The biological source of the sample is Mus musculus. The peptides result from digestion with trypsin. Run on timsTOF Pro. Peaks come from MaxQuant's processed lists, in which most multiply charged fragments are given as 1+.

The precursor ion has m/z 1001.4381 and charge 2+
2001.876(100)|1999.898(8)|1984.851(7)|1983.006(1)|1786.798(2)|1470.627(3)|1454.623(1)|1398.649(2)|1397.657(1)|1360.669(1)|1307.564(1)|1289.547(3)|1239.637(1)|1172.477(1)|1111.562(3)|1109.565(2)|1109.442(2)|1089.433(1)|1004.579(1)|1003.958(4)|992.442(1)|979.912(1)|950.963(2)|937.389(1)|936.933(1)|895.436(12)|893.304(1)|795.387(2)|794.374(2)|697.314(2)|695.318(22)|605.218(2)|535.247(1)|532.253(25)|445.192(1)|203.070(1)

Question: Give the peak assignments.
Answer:
532.253 → y4
695.318 → y5
794.374 → y6
895.436 → y7
1109.565 → y8
1397.657 → y10
605.218 → b5
893.304 → b7
1307.564 → b10
1470.627 → b11
1089.433 → b8-18
1289.547 → b10-18
992.442 → prec-18^2
2001.876 → prec

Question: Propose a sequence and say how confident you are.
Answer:
1. ESC[Carbamidomethyl]VEC[Carbamidomethyl]QK[hydroxyisobutyryl]TVYPMER | fairly high

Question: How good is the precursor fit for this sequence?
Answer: That is an error of -1.3 ppm, since the calculated m/z is 1001.4394.